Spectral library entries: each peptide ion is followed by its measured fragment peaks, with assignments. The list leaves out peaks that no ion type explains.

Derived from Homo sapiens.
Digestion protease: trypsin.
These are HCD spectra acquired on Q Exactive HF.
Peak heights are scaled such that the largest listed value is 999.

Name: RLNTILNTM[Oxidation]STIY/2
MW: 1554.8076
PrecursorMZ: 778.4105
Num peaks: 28
136.076 404 imm. Y
171.076 159 ST-H2O internal
182.080 81 y1
187.143 222 TI-CO internal
189.086 74 ST internal
198.088 151 NT-H2O internal
215.138 118 TI internal
216.098 128 NT internal
231.078 73 TM[Oxidation]-H2O internal
249.090 127 TM[Oxidation] internal
295.164 146 y2
363.133 80 NTM[Oxidation] internal
454.769 536 b8-H2O++
463.774 408 b8++
485.280 170 b4
528.285 115 b9-H2O++
528.784 118 b9-H2O++ 13C
570.370 211 a5
598.366 657 b5
683.454 190 a6
711.450 999 b6
825.491 684 b7
908.532 266 b8-H2O
909.521 122 b8-NH3
926.538 494 b8
1233.655 75 a11
1243.640 327 b11-H2O
1261.655 170 b11
Est. probability: 0.99

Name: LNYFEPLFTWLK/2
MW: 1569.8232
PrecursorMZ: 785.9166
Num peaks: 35
120.081 381 imm. F
129.102 182 y1-H2O
130.086 42 y1-NH3
136.076 433 imm. Y
147.113 132 y1
159.092 138 imm. W
183.149 118 PL-CO internal
200.139 131 a2
211.108 245 b2-NH3
211.144 148 PL internal
228.134 999 b2
250.119 168 NY-CO internal
260.138 31 TW-CO internal
260.197 115 y2
261.160 41 LF internal
277.118 133 FE internal
278.113 93 NY internal
283.144 306 YF-CO internal
288.133 35 TW internal
311.138 98 YF internal
358.211 53 PLF internal
374.170 44 b3-NH3
391.198 240 b3
425.182 60 NYF internal
435.202 37 FTW internal
446.278 145 y3
459.259 150 PLFT internal
547.323 217 y4
645.337 116 PLFTW internal
694.387 142 y5
758.420 35 PLFTWL internal
904.528 647 y7
1033.567 205 y8
1180.641 200 y9
1343.694 104 y10
Est. probability: 0.99

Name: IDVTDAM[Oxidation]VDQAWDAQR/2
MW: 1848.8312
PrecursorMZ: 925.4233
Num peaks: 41
159.091 37 imm. W
175.119 405 y1
187.108 46 DV-CO internal
201.124 356 a2
215.103 147 DV internal
217.082 144 TD internal
219.079 144 AM[Oxidation] internal
229.118 652 b2
286.149 53 y2-NH3
288.119 182 TDA internal
298.139 180 DVT-H2O internal
303.178 176 y2
316.150 201 DVT internal
328.186 261 b3
334.106 178 DAM[Oxidation] internal
374.215 720 y3
411.221 131 b4-H2O
429.235 63 b4
431.176 49 DVTD internal
433.176 64 DAM[Oxidation]V internal
435.155 150 TDAM[Oxidation] internal
472.214 40 y4-NH3
489.242 544 y4
526.248 54 b5-H2O
544.263 53 b5
597.284 135 b6-H2O
615.296 60 b6
675.321 599 y5
746.354 389 y6
762.333 69 b7
857.391 261 y7-NH3
874.414 572 y7
893.417 53 parent-CH4SO++
972.412 49 y8-NH3
989.443 999 y8
1071.482 43 y9-NH3
1088.513 737 y9
1171.550 332 y10-CH4SO
1306.573 270 y11
1458.631 128 b13-H2O
1522.644 57 y13
Est. probability: 0.99